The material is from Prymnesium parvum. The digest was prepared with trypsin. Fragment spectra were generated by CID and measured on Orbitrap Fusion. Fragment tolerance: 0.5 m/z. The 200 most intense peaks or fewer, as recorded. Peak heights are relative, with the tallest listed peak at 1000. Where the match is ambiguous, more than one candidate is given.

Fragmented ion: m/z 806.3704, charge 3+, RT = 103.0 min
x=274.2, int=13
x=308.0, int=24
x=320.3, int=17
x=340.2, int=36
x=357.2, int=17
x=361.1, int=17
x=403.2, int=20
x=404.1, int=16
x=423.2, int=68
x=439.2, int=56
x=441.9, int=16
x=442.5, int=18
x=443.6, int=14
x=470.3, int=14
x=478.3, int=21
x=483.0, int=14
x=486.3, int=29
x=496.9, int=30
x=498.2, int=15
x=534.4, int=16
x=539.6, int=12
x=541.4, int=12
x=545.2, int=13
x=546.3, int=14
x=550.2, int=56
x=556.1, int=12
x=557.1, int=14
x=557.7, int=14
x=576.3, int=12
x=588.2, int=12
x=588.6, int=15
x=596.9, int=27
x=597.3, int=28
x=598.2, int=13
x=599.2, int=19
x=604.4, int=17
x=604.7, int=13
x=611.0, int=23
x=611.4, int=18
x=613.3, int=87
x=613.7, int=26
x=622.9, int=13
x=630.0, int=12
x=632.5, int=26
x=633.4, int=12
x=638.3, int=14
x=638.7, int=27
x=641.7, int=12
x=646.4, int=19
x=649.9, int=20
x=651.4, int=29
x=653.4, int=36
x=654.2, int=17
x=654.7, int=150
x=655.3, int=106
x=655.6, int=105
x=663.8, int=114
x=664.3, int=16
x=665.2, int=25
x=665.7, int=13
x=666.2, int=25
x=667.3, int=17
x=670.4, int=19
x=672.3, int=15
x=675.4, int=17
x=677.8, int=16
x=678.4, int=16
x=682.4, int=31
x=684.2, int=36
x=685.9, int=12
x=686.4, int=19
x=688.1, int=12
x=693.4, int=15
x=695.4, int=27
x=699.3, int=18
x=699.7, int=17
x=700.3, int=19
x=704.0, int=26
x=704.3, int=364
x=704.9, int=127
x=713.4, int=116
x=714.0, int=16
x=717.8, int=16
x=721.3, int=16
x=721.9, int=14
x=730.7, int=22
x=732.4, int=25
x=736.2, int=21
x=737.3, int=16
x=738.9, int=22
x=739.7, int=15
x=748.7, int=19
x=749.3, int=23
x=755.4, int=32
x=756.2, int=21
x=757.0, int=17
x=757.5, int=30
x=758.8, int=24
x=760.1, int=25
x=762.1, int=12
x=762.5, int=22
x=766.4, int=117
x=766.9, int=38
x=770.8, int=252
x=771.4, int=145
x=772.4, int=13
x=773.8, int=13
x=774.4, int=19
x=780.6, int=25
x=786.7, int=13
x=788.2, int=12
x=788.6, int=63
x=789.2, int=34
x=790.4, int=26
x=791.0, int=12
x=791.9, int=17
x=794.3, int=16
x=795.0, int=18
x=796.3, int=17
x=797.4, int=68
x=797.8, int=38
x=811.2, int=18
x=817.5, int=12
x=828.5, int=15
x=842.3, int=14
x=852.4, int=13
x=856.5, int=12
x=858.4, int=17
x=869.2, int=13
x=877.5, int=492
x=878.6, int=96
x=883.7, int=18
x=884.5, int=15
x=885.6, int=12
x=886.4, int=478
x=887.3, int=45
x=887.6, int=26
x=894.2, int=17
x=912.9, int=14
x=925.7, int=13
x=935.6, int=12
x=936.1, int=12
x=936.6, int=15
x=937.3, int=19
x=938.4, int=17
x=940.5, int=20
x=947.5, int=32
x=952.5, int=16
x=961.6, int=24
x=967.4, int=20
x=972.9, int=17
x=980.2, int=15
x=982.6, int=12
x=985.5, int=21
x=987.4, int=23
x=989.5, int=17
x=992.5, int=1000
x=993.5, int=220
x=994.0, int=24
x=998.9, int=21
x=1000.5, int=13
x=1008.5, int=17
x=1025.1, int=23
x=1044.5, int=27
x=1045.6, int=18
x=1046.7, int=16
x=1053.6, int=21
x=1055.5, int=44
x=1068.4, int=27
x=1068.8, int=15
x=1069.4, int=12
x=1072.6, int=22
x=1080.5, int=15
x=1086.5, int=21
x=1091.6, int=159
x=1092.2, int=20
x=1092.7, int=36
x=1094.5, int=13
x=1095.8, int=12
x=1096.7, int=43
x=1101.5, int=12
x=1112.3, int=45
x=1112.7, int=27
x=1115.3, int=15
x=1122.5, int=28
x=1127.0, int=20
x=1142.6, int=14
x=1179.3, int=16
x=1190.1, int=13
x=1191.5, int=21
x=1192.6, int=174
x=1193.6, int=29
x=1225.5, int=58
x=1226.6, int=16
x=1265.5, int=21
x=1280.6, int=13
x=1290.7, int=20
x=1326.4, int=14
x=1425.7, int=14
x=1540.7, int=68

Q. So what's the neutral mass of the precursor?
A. That works out to 2416.089 Da: (m/z − 1.00728) × 3.

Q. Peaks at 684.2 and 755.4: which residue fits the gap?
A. Peak-to-peak difference 71.2; matches alanine (A), residue mass 71.0.

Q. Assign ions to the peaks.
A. 403.2 = y3; 651.4 = y5; 877.5 = y7; 439.2 = y7^2+; 992.5 = y8; 1091.6 = y9; 1192.6 = y10; 596.9 = y10^2+; 653.4 = y11^2+; 766.4 = y13^2+; 684.2 = b6; 755.4 = b7; 886.4 = b8; 1225.5 = b11; 613.3 = b11^2+; 663.8 = b12^2+; 713.4 = b13^2+; 1540.7 = b14; 770.8 = b14^2+; 1072.6 = b19^2+; 654.7 = b12-H2O^2+; 704.3 = b13-H2O^2+; 878.6 = y7 isotope; 887.3 = b8 isotope; 993.5 = y8 isotope; 1193.6 = y10 isotope; 1226.6 = b11 isotope

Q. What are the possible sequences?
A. DMVHNSAMPEITVDPETFEVR - 0.99